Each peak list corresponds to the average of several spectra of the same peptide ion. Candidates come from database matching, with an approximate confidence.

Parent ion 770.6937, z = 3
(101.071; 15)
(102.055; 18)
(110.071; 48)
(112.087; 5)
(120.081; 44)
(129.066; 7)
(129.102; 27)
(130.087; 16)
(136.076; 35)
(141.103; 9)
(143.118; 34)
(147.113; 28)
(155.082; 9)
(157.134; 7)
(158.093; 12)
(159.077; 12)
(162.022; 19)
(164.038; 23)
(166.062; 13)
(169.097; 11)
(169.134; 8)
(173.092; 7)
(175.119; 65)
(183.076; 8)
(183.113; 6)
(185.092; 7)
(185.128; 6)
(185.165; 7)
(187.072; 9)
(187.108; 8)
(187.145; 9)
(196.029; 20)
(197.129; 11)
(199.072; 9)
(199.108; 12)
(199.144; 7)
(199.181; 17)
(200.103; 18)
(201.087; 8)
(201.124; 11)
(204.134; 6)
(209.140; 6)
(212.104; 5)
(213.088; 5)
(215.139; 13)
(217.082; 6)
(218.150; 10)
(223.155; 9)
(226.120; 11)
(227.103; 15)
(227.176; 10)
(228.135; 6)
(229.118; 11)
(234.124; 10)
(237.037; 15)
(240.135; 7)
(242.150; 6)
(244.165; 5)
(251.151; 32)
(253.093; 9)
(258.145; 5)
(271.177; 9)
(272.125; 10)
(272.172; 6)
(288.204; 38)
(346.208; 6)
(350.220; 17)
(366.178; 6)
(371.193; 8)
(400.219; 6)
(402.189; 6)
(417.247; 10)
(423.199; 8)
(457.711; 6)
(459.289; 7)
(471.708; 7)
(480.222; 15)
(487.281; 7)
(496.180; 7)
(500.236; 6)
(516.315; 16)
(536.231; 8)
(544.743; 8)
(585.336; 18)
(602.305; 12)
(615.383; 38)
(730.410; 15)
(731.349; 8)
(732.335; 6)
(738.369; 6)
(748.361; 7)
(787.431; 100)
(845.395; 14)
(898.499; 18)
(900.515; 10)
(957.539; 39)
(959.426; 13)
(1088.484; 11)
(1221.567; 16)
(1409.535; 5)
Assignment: LHVHDENNEC[Hex]GIGDVVEIR
Assignment confidence: very strong
Formula: C95H152N28O37S
Calculated monoisotopic mass: 2309.0594 Da
Backbone bonds with an ion: 17 of 18
Organism: Escherichia coli
Order not fixed by the main ion series: L1-H2
Matched peaks:
- y1, 175.12
- y2, 288.20
- y3, 417.25
- y4, 516.32
- y5, 615.38
- y6, 730.41
- y7, 787.43
- y8, 900.52
- y9, 957.54
- b2, 251.15
- b3, 350.22
- b4, 487.28
- b5, 602.31
- b6, 731.35
- b6 2+, 366.18
- b7, 845.40
- b7 2+, 423.20
- b8 2+, 480.22
- b9, 1088.48
- b9 2+, 544.74
- y1-NH3, 158.09
- y2-NH3, 271.18
- y3-NH3, 400.22
- b8-NH3 2+, 471.71
- b9-NH3 2+, 536.23
- a2, 223.16
- a4, 459.29
- int(VV), 199.14
- int(VE-CO), 201.12
- int(GIG), 228.14
- int(VE), 229.12
- int(HD), 253.09
- int(GDV), 272.13
- int(GDVV), 371.19
- int(HDEN), 496.18
- immonium E, 102.06
- immonium H, 110.07
- immonium R-NH3, 112.09

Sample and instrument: Species sampled: Escherichia coli. Acquired with HCD fragmentation.